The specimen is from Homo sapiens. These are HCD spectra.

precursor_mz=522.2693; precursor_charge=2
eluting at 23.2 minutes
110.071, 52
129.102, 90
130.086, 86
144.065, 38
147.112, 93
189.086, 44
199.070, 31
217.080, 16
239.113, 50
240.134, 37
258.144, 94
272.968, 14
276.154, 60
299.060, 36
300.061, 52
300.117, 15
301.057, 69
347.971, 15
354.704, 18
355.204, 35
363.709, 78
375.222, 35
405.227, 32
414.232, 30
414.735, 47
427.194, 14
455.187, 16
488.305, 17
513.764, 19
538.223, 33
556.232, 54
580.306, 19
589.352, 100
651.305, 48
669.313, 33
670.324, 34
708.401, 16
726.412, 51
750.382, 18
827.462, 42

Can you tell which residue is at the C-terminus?
Lysine [K].

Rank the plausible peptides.
DTTHTLVEK (prob. 99%)

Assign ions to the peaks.
110.071 = imm(H) | 129.102 = y1-H2O | 130.086 = y1-NH3 | 147.112 = y1 | 189.086 = a2 | 199.070 = b2-H2O | 217.080 = b2 | 239.113 = int. TH | 258.144 = y2-H2O | 276.154 = y2 | 300.117 = b3-H2O | 354.704 = y6-H2O^2 | 363.709 = y6^2 | 375.222 = y3 | 405.227 = y7-H2O^2 | 414.232 = y7^2 | 427.194 = a4 | 455.187 = b4 | 488.305 = y4 | 538.223 = b5-H2O | 556.232 = b5 | 589.352 = y5 | 651.305 = b6-H2O | 669.313 = b6 | 708.401 = y6-H2O | 726.412 = y6 | 827.462 = y7

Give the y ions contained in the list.
y1, y2, y3, y4, y5, y6 and y7.

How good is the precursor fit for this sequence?
Theoretical m/z 522.2720; mass error -5.2 ppm.